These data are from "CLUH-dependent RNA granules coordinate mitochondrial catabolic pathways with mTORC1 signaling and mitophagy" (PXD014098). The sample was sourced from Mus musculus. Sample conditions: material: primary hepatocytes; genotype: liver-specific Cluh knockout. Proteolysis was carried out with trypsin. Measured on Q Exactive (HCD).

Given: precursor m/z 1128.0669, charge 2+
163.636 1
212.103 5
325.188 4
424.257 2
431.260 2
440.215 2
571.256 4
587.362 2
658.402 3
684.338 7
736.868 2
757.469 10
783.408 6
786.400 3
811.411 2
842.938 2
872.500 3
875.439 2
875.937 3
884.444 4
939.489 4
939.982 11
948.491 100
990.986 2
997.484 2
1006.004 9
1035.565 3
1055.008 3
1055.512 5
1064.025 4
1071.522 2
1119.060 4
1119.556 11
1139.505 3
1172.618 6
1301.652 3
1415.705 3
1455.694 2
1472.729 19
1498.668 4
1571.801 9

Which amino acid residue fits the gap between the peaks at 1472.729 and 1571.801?
The gap comes to 99.072. The residue that fits is valine (V), residue mass 99.068.

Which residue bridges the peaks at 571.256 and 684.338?
Observed difference: 113.082. Matching residue: leucine or isoleucine (L/I). Residue mass: 113.084.

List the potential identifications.
IMDPNIVGNEHYDVARGVQK, 99%

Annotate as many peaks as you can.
{"212.10": "int. PN", "325.19": "int. PNI", "424.26": "int. PNIV", "431.26": "y(4)", "440.22": "int. DPNI", "571.26": "b(5)", "587.36": "y(5)", "658.40": "y(6)", "684.34": "b(6)", "736.87": "y(13)++", "757.47": "y(7)", "783.41": "b(7)", "786.40": "y(14)++", "842.94": "y(15)++", "872.50": "y(8)", "939.49": "y(17)-H2O++", "939.98": "y(17)-NH3++", "948.49": "y(17)++", "990.99": "b(18)++", "997.48": "y(18)-NH3++", "1006.00": "y(18)++", "1035.57": "y(9)", "1055.01": "b(19)++", "1055.51": "b(19)++ 13C", "1071.52": "y(19)++", "1119.06": "precursor-H2O++", "1119.56": "precursor-NH3++", "1172.62": "y(10)", "1301.65": "y(11)", "1415.71": "y(12)", "1455.69": "y(13)-NH3", "1472.73": "y(13)", "1498.67": "b(13)", "1571.80": "y(14)"}